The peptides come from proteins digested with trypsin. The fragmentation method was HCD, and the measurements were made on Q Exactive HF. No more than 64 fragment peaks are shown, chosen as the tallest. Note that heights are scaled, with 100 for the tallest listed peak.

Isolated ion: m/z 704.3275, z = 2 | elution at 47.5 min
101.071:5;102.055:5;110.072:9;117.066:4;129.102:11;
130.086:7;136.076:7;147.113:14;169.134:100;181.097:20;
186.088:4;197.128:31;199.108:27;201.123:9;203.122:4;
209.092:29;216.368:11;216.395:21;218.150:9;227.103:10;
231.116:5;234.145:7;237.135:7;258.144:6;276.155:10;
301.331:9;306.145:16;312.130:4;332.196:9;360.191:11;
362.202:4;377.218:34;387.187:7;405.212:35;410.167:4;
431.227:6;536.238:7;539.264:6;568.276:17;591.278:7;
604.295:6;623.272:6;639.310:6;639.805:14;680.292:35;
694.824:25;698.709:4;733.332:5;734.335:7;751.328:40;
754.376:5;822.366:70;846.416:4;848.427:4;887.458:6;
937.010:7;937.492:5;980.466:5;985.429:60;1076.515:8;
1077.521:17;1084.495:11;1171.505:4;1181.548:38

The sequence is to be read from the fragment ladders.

The precursor at m/z 704.3275 with charge 2+ has a neutral mass of 1406.640 Da.

Beginning at water plus a proton (19.018), read the y ions from the C-terminus:
y1 147.113: +128.095 = K
y2 276.155: +129.042 = E
y4 536.238: +260.083 = a gap that fits E + M (order open)
y5 623.272: +87.034 = S
y6 680.292: +57.020 = G
y7 751.328: +71.036 = A
y8 822.366: +71.038 = A
y9 985.429: +163.063 = Y
y10 1084.495: +99.066 = V
y11 1181.548: +97.053 = P
Last y ion to MH+: 226.10 = a gap that fits E + P (order open)

Combined: {226.10}PVYAAGS{260.083}EK. These steps give only the mass of each gap.

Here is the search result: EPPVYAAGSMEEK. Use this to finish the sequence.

- EP: calculated 226.095, observed 226.10
- ME: calculated 260.083, observed 260.083
Calculated mass 1406.639 Da; observed 1406.640 Da.

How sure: 0.99
Peak assignments: internal PV-CO (169.134) | y8 (822.366) | y9 (985.429) | y7 (751.328) | y11 (1181.548) | b4-H2O (405.212) | y6 (680.292) | internal PV (197.128) | b2-H2O (209.092) | a2 (199.108) | b5-H2O (568.276) | b3-H2O (306.145) | y12²⁺ (639.805) | y1 (147.113) | y10 (1084.495) | y1-H2O (129.102) | internal PVY (360.191) | b2 (227.103) | y2 (276.155) | y11²⁺ (591.278) | y4 (536.238) | y3-H2O (387.187) | y1-NH3 (130.086) | immonium Y (136.076) | y2-H2O (258.144) | y5 (623.272) | internal PVYA (431.227) | b6-H2O (639.310) | a1 (102.055)